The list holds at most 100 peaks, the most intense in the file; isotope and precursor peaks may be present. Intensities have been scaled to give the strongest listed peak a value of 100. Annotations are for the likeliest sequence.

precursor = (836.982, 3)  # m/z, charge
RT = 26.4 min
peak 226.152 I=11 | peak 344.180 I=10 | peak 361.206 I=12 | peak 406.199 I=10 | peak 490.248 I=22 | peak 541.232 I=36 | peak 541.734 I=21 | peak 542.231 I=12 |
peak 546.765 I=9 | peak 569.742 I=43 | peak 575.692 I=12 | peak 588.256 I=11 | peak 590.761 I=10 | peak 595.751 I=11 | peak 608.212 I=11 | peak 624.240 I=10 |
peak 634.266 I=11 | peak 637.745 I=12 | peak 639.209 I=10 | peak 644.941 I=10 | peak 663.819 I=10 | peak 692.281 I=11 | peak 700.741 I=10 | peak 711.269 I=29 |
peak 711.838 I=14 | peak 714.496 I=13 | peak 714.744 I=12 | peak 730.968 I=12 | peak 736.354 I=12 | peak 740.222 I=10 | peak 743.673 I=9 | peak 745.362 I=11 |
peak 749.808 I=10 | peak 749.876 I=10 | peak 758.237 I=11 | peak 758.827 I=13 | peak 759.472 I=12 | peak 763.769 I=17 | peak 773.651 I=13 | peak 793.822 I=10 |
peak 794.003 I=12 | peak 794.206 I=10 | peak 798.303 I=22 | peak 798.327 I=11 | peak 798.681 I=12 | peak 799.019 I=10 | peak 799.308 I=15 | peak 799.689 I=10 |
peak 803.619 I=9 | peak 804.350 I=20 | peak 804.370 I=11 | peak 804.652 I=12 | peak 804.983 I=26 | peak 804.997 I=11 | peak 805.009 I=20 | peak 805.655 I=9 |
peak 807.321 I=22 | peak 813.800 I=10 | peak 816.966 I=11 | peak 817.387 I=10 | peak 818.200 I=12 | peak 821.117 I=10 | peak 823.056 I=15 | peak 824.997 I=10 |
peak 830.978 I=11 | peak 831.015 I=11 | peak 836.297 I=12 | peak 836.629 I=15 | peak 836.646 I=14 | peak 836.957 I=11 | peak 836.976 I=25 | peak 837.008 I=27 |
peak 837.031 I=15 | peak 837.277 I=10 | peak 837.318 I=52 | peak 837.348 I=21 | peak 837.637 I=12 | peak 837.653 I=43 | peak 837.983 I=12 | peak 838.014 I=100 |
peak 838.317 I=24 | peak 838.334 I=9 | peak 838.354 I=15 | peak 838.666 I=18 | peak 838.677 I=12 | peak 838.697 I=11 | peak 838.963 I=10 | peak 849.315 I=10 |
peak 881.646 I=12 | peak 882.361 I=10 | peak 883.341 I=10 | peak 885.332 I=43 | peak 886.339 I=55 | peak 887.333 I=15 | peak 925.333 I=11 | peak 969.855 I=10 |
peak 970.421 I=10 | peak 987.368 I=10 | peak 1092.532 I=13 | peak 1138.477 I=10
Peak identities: 541.232: y(10)++, 541.734: y(10)++ M+1, 542.231: y(10)++ M+2, 569.742: y(11)++, 624.240: y(5)+, 634.266: y(12)++, 711.269: y(6)+, 714.744: b(12)++, 798.303: y(7)+, 807.321: b(15)-H3PO4++, 830.978: precursor-H2O+++, 836.976: precursor+++, 883.341: y(17)-H3PO4++, 885.332: y(8)+, 1138.477: y(11)+
Assignment: DLLHS[+79.9663]EGS[+79.9663]ENEGPVSSSSSDC[+57.0215]R, probability 90%
PTMs: phosphorylation on S5, phosphorylation on S8 and carbamidomethylation on C21
Molecular formula: C91H147N29O48P2S
Calculated monoisotopic mass: 2507.9149 Da
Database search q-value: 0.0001
Source protein: Serine/threonine-protein phosphatase 4 regulatory subunit 2 (PPP4R2, Q9NY27)
Stretches of unproven order: D1-N10, P13-V14, S18-R22

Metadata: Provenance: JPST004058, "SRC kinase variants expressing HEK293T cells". In terms of species, the sample is from Homo sapiens. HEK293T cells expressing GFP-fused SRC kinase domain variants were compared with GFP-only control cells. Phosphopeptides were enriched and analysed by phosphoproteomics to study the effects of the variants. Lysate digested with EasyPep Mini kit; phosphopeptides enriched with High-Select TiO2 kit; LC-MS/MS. Sample conditions: strain: HEK293T; material: cell lysate; extract: TiO2 phosphopeptide enrichment; genotype: GFP only (control). Peptides were generated by digestion with trypsin.